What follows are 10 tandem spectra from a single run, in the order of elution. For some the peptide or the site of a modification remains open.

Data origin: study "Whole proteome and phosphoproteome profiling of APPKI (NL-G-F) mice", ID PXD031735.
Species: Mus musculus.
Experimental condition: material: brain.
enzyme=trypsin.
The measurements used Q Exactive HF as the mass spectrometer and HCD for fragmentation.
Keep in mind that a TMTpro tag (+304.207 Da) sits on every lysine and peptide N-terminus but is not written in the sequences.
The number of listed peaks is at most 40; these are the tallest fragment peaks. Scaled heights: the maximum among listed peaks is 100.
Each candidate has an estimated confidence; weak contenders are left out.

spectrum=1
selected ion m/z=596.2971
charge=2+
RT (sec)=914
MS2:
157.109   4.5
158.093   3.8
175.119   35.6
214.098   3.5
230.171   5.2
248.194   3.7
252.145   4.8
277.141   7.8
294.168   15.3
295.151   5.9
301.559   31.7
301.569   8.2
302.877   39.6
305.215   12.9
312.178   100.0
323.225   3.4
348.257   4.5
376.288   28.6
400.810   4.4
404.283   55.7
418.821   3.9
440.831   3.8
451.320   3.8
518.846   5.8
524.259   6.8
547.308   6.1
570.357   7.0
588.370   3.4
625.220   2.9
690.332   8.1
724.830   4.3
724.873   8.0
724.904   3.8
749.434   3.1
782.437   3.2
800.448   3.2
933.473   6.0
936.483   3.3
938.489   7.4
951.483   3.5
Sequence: VPS(ph)PDHR (75%)
Marked peaks:
mz,ion
157.11,y1-H2O
158.09,y1-NH3
175.12,y1
294.17,y2-H2O
295.15,y2-NH3
305.22,tag ion
312.18,y2
376.29,a1
404.28,b1
524.26,y4
547.31,p-H3PO4++
570.36,b3-H3PO4
690.33,y6-H3PO4
782.44,b5-H3PO4

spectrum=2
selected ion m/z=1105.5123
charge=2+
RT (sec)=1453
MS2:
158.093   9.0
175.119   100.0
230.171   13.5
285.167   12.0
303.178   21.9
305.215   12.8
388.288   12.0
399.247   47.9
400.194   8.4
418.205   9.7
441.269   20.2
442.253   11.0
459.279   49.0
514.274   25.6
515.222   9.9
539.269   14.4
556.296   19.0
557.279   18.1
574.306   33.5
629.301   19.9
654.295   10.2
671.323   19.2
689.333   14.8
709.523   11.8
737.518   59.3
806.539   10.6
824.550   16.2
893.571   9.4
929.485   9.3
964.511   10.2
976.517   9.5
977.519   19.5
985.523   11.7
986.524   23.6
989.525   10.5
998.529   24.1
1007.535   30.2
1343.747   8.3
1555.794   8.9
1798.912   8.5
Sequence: KSS(ph)TS(ph)FDDDAGRR (35%) / KSST(ph)S(ph)FDDDAGRR (30%) / KSS(ph)T(ph)SFDDDAGRR (25%) / KS(ph)STS(ph)FDDDAGRR (5%)
The site of the modification is ambiguous.
Marked peaks, taking the likeliest candidate:
mz,ion
158.09,y1-NH3
175.12,y1
285.17,internal-AGR
305.22,tag ion
400.19,internal-DAGR
441.27,y4-H2O
442.25,y4-NH3
459.28,y4
556.30,y5-H2O
557.28,y5-NH3
574.31,y5
671.32,y6-H2O
689.33,y6
709.52,a1
737.52,b1
806.54,b2-H2O
824.55,b2
893.57,b3-H3PO4

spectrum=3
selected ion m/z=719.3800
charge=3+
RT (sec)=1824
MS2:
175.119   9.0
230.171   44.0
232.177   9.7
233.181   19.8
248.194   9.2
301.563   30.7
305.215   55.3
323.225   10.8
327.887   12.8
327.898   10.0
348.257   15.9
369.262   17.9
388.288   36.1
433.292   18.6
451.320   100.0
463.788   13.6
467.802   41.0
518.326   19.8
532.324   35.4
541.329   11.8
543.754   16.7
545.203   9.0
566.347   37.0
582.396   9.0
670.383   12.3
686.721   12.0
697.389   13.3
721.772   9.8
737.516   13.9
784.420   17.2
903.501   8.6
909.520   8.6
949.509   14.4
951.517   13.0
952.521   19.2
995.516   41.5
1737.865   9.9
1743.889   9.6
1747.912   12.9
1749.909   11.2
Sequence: KQS(ph)EPNSMDK (99%)
Marked peaks:
mz,ion
305.22,tag ion
369.26,b1++
433.29,b2++
451.32,y1
467.80,b3-H3PO4++
532.32,b4-H3PO4++
545.20,internal-PNSMD
566.35,y2
686.72,p-H3PO4+++
697.39,y3
737.52,b1
784.42,y4
995.52,y6

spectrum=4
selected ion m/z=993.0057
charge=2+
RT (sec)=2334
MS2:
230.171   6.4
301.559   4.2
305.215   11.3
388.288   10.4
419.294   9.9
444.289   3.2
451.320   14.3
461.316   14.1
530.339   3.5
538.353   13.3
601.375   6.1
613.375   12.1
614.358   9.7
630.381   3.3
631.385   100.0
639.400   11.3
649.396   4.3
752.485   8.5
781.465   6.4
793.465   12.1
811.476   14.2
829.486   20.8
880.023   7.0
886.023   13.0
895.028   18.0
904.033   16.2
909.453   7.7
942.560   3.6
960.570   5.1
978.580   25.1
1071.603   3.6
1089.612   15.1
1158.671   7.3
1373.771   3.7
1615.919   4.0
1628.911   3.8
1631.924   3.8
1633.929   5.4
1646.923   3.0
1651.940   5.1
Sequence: RST(ph)PT(ph)PELTSK (75%) / RS(ph)TPT(ph)PELTSK (20%)
The site of the modification is ambiguous.
Marked peaks, taking the likeliest candidate:
mz,ion
305.22,tag ion
451.32,y1
461.32,b1
530.34,b2-H2O
538.35,y2
631.39,b3-H3PO4
639.40,y3
752.49,y4
909.45,b5-H3PO4
960.57,y6-H2O
978.58,y6
1158.67,y8-H3PO4

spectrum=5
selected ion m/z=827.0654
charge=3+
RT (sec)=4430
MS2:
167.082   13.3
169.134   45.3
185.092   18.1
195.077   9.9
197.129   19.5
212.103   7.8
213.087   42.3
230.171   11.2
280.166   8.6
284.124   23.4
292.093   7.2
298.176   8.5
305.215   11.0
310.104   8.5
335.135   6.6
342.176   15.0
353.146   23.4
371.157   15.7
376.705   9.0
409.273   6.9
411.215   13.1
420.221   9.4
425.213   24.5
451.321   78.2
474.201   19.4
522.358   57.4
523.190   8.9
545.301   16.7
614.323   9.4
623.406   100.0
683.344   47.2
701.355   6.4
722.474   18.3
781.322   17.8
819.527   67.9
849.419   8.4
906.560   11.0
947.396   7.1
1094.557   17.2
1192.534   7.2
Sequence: no reliable match

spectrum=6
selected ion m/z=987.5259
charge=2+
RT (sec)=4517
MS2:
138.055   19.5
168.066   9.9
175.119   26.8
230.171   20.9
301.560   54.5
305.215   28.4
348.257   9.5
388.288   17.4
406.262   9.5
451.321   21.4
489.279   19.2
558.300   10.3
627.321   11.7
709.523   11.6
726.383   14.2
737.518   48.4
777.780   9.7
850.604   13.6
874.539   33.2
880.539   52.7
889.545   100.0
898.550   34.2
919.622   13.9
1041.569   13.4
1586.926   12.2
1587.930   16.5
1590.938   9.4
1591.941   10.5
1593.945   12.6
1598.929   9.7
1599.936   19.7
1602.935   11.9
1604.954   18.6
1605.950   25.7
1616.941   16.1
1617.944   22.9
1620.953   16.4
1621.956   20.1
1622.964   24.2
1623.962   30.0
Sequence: KLS(ph)LTSS(ph)LNSR (45%) / KLSLTS(ph)S(ph)LNSR (30%) / KLSLT(ph)SS(ph)LNSR (10%)
The site of the modification is ambiguous.
Marked peaks, taking the likeliest candidate:
mz,ion
175.12,y1
305.22,tag ion
489.28,y4
558.30,y5-H3PO4
709.52,a1
737.52,b1
850.60,b2
919.62,b3-H3PO4

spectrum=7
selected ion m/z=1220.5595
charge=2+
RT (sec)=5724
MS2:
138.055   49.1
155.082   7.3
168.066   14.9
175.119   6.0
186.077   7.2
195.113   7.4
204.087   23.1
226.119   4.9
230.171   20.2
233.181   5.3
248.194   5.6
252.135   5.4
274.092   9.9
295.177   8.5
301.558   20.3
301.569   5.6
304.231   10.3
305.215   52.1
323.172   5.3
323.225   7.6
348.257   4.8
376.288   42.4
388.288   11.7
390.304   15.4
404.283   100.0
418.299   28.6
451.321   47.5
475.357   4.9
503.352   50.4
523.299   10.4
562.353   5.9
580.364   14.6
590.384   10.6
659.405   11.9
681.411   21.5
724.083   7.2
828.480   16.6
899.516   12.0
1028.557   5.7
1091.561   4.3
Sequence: VVSS(ph)TS(ph)EEEEAFTEK (45%) / VVSS(ph)T(ph)SEEEEAFTEK (35%) / VVSST(ph)S(ph)EEEEAFTEK (15%)
The site of the modification is ambiguous.
Marked peaks, taking the likeliest candidate:
mz,ion
305.22,tag ion
376.29,a1
404.28,b1
451.32,y1
475.36,a2
503.35,b2
562.35,y2-H2O
580.36,y2
590.38,b3
659.41,b4-H3PO4
681.41,y3
828.48,y4
899.52,y5
1028.56,y6

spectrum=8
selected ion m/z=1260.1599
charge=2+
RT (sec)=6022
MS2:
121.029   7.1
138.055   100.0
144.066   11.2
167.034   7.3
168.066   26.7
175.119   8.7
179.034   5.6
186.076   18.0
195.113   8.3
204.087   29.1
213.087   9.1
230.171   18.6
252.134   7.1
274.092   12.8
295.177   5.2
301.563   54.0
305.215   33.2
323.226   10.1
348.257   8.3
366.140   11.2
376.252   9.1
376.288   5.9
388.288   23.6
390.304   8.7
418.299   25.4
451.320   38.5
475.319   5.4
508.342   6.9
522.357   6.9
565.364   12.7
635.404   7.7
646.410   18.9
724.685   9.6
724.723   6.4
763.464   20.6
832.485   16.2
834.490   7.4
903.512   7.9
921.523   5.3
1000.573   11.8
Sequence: ILDTSSLTQSAPAS(ph)PTNK (90%)
Marked peaks:
mz,ion
305.22,tag ion
390.30,a1
418.30,b1
451.32,y1
565.36,y2
646.41,b3
763.46,y4
832.49,y5-H3PO4
834.49,b5
903.51,b6-H2O
921.52,b6
1000.57,y7-H3PO4

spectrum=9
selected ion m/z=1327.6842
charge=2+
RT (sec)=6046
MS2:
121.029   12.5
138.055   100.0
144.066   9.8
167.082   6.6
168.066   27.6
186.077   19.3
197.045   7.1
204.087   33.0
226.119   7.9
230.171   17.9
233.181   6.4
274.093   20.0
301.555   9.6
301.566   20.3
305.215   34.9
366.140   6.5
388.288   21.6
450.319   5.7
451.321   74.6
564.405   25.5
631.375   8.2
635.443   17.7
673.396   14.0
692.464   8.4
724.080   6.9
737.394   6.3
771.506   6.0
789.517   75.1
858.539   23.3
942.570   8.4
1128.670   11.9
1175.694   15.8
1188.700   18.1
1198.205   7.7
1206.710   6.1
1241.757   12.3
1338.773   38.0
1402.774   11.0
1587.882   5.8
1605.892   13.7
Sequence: M(ox)ERPSISVIS(ph)PTS(ph)PGALK (45%) / M(ox)ERPS(ph)ISVISPTS(ph)PGALK (20%) / M(ox)ERPSIS(ph)VISPTS(ph)PGALK (20%)
The site of the modification is ambiguous.
Marked peaks, taking the likeliest candidate:
mz,ion
226.12,internal-PGA
305.22,tag ion
451.32,y1
564.41,y2
635.44,y3
673.40,b3-CH4SO
692.46,y4
737.39,b3
789.52,y5
858.54,y6-H3PO4
1402.77,b10-H3PO4

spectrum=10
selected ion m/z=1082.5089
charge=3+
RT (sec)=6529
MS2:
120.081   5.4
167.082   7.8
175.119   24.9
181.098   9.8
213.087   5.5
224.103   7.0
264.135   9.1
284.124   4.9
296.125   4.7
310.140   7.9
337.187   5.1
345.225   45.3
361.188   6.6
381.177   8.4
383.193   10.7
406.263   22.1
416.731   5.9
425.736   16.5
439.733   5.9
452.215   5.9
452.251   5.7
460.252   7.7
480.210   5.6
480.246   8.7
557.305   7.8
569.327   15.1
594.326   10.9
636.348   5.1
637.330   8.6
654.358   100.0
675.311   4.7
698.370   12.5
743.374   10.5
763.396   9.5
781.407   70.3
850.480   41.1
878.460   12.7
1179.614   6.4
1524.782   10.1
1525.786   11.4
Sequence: not identified